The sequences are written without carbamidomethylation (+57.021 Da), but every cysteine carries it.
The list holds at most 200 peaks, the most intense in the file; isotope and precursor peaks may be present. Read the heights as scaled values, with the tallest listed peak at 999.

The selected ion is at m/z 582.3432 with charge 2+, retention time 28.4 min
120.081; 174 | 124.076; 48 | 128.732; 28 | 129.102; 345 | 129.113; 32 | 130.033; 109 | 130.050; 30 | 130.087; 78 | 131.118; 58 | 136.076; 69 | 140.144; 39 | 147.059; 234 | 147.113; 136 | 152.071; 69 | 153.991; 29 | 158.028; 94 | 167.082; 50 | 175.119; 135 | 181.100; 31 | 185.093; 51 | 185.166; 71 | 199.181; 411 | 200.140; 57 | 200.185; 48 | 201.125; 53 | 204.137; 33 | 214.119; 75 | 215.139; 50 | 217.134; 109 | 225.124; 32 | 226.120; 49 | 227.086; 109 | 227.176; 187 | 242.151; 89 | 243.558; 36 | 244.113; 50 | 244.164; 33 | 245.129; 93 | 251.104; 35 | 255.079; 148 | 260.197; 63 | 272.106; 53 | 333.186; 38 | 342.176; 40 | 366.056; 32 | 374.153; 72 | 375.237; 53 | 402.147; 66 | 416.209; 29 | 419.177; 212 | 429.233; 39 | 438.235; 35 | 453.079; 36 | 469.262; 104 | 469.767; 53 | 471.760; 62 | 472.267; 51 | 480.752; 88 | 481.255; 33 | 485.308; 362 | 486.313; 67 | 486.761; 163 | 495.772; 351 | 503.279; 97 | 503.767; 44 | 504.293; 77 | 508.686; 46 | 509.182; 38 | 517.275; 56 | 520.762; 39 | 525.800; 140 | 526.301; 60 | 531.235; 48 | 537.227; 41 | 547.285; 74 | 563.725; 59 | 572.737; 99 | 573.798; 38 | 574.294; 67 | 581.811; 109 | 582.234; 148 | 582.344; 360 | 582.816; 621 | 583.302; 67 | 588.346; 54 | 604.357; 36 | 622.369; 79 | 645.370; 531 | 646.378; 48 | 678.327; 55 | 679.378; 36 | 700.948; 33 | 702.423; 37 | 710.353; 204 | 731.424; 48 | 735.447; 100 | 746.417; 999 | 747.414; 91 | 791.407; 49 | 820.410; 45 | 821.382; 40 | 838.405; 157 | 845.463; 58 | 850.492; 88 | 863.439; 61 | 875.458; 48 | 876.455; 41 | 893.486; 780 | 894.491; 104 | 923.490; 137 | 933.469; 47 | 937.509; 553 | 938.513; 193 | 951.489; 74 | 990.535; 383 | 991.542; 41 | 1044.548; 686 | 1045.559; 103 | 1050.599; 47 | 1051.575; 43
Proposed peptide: LLSDLHPQLK (99%)
Modified residues: none
Calculated monoisotopic mass: 1162.6710 Da
Error: +0.7 ppm
Matched intensity: 25%
Observed mass: 1162.672 Da
Annotation:
ion	m/z
y1-18	129.102
y1-17	130.087
y1	147.113
a2	199.181
a2+i	200.185
b2	227.176
y2	260.197
b4	429.233
y8(2+)	469.262
y8(2+)+i	469.767
y4	485.308
y4+i	486.313
y9(2+)	525.800
y9(2+)+i	526.301
precursor(2+)	582.344
y5	622.369
b6	679.378
y6	735.447
y7	850.492
y8	937.509
y8+i	938.513
y9	1050.599

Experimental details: Digestion of the proteins employed trypsin. Which instrument and fragmentation? LTQ Orbitrap Elite and HCD.